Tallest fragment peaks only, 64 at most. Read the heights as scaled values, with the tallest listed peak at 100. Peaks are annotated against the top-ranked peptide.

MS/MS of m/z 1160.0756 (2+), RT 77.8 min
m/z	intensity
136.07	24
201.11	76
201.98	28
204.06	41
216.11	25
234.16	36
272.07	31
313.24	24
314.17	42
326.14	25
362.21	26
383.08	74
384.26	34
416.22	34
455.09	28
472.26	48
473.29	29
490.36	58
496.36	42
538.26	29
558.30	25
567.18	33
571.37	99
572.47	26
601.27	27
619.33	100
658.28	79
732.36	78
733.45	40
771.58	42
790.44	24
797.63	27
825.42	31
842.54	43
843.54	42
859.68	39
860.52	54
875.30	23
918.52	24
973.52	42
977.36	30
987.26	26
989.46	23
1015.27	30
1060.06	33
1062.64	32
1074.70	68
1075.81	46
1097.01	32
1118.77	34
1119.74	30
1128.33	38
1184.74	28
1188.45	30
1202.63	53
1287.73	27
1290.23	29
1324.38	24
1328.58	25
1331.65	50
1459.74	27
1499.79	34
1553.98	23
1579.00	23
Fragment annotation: 234.16 y2 +SK; 362.21 y3 +Q; 490.36 y4 +Q; 619.33 y5 +E; 732.36 y6 +L; 973.52 y8 +LQ; 1074.70 y9 +T; 1202.63 y10 +Q; 1331.65 y11 +E; 1060.06 y18++; 201.11 b2 +EA; 314.17 b3 +L; 216.11 y2-H2O; 601.27 y5-H2O; 1184.74 y10-H2O; 496.36 b5-H2O; 1328.58 b12-H2O; 860.52 y7 or b8; 1459.74 y12 or b13; 733.45 y6 M+1; 1075.81 y9 M+1
Candidate peptides:
* EALSLAQM[Oxidation]QEQTLQLEQQSK	0.99
Modifications: oxidation on M8
Monoisotopic mass: 2318.1424 Da
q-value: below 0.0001
From protein: ATPase family AAA domain-containing protein 3A (Atad3a, Q925I1)
Species: Mus musculus
Observed mass: 2318.137 Da
Order not fixed by the main ion series: E1-A2, S4-Q9, L13-Q14, S19-K20

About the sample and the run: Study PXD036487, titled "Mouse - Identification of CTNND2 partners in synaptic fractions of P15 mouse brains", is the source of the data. The origin of the sample is Mus musculus. Sample conditions: strain: Swiss; material: brain synaptic membrane fraction; time: postnatal day 15. Digested with trypsin. MS instrument: Orbitrap Fusion | fragmentation: HCD. Expect fragment mass errors of up to 0.5 m/z.